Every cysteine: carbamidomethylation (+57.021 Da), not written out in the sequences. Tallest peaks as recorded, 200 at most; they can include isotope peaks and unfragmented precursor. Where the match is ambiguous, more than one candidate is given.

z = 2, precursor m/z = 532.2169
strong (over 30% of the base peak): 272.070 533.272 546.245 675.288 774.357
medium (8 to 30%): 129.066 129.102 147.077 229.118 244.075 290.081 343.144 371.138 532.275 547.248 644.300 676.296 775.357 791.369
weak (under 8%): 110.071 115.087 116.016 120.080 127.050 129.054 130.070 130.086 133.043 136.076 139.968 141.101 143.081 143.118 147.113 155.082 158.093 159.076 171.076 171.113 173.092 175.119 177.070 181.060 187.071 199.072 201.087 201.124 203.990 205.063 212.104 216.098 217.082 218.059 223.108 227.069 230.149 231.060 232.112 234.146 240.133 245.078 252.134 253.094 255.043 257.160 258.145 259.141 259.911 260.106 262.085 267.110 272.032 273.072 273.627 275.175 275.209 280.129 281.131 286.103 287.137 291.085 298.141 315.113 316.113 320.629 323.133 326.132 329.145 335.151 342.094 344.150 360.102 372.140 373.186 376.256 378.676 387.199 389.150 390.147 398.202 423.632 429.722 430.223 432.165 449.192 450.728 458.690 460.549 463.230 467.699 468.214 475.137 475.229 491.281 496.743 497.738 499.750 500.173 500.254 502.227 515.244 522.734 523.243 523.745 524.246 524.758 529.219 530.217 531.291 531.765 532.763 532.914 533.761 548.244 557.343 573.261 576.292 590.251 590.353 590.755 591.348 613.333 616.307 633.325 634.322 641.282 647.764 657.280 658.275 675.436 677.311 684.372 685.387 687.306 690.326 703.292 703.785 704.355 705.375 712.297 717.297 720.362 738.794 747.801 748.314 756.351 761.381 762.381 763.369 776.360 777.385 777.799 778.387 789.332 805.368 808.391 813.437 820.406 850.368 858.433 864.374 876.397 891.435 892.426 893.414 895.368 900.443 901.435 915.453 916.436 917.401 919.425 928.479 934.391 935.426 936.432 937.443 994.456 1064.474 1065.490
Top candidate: ECVEPNCR 99%
Mods: only the fixed ones | Elemental formula: C40H66N14O16S2 | Calculated monoisotopic mass: 1062.4223 Da | Explained intensity: 46% | Bond coverage: 7 of 7 | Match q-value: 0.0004 | From protein: Large ribosomal subunit protein eL42 (Rpl36a, P83882) | Organism: Mus musculus | Observed mass: 1062.419 Da | Cleavage: one end was not made by the enzyme | Order not shown by the fragments: none
Ions assigned:
- 133.043: imm(C(cam))
- 158.093: y1-17
- 175.119: y1
- 201.124: int(VE-28)
- 212.104: int(PN)
- 229.118: int(VE)
- 232.112: int(CV-28)
- 260.106: int(CV)
- 262.085: a2
- 272.070: b2-18
- 273.072: b2-18+i
- 273.627: y4(2+)
- 290.081: b2
- 291.085: b2+i
- 329.145: y5-18(2+)
- 335.151: y2
- 371.138: b3-18
- 372.140: b3-18+i
- 378.676: y6-18(2+)
- 389.150: b3
- 432.165: y3-17
- 449.192: y3
- 458.690: y7-18(2+)
- 467.699: y7(2+)
- 529.219: y4-17
- 546.245: y4
- 547.248: y4+i
- 657.280: y5-18
- 675.288: y5
- 676.296: y5+i
- 756.351: y6-18
- 774.357: y6
- 775.357: y6+i
- 776.360: y6+2i
- 934.391: y7

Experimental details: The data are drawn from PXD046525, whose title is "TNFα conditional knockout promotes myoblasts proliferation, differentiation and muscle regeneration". Source species: Mus musculus. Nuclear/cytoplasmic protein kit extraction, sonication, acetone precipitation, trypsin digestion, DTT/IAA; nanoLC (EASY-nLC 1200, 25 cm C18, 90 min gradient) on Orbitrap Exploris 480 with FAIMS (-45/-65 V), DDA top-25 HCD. Experimental condition: material: primary myoblasts; genotype: floxed control (Tnf flox); time: 2 days differentiation; extract: cytoplasmic protein fraction. Enzyme used for proteolysis: trypsin. Instrument: Orbitrap Exploris 480 (fragmentation by HCD).